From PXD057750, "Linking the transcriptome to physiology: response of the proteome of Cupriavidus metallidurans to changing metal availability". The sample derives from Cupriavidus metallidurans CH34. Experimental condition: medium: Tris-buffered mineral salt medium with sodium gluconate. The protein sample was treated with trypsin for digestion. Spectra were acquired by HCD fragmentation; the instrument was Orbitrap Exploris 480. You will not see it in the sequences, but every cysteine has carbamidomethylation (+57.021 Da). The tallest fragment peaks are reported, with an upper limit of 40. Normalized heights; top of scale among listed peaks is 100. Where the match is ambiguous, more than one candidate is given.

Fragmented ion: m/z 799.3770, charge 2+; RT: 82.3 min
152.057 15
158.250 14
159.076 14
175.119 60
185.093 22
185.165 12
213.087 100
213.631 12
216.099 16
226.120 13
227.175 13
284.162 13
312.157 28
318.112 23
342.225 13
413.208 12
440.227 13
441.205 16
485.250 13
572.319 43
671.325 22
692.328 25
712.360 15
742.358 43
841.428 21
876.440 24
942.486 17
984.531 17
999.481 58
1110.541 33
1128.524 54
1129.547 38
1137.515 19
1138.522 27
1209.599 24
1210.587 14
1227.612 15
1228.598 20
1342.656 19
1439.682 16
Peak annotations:
mz,ion
159.08,b2
175.12,y1
185.09,internal PD-CO
213.09,internal PD
312.16,internal PDV
485.25,y3
671.33,y5
742.36,y6
841.43,y7
942.49,y8
999.48,y9
1110.54,y10-H2O
1128.52,y10
1209.60,y11-H2O
1210.59,y11-NH3
1227.61,y11
1439.68,y13
Candidates:
- GTPDVEGTVAGEFYR [0.99]
Modified residues: none
Formula: C70H104N18O25
Calculated mass: 1596.7420 Da
Matched intensity: 56%
Bonds covered: 10 of 14
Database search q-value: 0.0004
Source protein: Prolyl 4-hydroxylase alpha subunit Fe(2+) 2OG dioxygenase domain-containing protein (Rmet_2547, Q1LKA2)
Species: Cupriavidus metallidurans